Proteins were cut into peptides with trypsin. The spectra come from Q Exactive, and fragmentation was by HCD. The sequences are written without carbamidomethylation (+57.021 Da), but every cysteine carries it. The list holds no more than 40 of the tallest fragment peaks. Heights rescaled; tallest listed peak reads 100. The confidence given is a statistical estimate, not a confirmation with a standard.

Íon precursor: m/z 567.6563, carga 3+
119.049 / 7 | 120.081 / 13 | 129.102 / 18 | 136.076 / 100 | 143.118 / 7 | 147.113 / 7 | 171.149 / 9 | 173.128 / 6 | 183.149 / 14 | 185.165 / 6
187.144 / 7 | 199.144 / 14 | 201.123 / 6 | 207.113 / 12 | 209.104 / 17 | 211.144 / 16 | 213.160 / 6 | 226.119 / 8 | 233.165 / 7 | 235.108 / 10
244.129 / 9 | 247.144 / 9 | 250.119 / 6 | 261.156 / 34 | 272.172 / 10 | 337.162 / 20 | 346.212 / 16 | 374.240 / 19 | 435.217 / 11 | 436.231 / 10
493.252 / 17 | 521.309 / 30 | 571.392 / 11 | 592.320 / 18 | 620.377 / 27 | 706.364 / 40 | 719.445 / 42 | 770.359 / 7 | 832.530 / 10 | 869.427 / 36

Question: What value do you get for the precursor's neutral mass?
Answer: Take the m/z, subtract 1.00728, multiply what remains by 3, and you get 1699.947 Da.

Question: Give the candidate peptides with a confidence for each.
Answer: AHQVGVNYIVVFLNK
Probability correct: 0.99
Lower-ranked matches: n/a

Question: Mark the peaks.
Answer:
F immonium 120.08
y1-H2O 129.10
Y immonium 136.08
y1 147.11
internal-VV-CO 171.15
internal-IV-CO 185.17
internal-VV 199.14
b2 209.10
internal-IV 213.16
y2-NH3 244.13
internal-VF 247.14
y2 261.16
b3 337.16
internal-VVF 346.21
y3 374.24
b8++ 435.22
b4 436.23
b5 493.25
y4 521.31
b6 592.32
y5 620.38
b7 706.36
y6 719.45
y7 832.53
b8 869.43

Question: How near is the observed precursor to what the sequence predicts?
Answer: m/z (calc) = 567.6543; error = +3.6 ppm.

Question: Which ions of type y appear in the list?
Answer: y1, y2, y3, y4, y5, y6 and y7.

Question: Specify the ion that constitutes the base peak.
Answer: m/z 136.076 is labelled Y immonium, which refers to the immonium ion of tyrosine.